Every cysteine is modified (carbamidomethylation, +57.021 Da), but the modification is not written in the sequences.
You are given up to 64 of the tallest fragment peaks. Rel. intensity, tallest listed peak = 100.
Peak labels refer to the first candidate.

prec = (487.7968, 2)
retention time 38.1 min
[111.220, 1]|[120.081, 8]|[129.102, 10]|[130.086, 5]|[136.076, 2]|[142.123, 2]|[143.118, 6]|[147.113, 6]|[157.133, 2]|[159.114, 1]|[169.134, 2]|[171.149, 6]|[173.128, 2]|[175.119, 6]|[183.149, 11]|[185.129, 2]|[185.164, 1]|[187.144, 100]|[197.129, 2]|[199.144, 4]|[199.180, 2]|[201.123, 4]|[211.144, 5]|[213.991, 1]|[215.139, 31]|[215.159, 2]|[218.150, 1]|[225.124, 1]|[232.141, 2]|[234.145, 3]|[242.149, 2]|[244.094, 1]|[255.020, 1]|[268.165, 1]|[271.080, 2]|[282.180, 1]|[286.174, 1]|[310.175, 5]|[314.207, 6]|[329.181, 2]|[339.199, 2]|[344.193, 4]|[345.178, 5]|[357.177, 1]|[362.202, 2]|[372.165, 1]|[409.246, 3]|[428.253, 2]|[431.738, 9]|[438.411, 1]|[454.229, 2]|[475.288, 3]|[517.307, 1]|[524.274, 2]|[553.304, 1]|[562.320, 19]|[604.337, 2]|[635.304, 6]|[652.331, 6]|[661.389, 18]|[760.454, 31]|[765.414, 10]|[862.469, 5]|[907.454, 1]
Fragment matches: 147.113 [y1 +K], 234.145 [y2 +S], 362.202 [y3 +Q], 475.288 [y4 +L], 562.320 [y5 +S], 661.389 [y6 +V], 760.454 [y7 +V], 215.139 [b2 +TI], 314.207 [b3 +V], 129.102 [y1-H2O], 130.086 [y1-NH3], 344.193 [y3-H2O], 345.178 [y3-NH3], 197.129 [b2-H2O], 187.144 [a2], 171.149 [VV-CO internal], 173.128 [SL-CO internal], 199.144 [VV internal], 201.123 [SL internal], 242.149 [LQ internal], 268.165 [VVS-H2O internal], 286.174 [VVS internal], 329.181 [SLQ internal], 428.253 [VSLQ internal]
Peptide matches: {"TIVVSLQSK": "almost certain, 99%"}
PTMs: none; Chemical formula: C43H79N11O14; Calculated monoisotopic mass: 973.5808 Da; Explained intensity: 69%; Neutral mass: 973.579 Da; Residues whose order the peaks leave open: T1-I2

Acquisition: This sample is of Homo sapiens origin. Note that fragmentation was by HCD.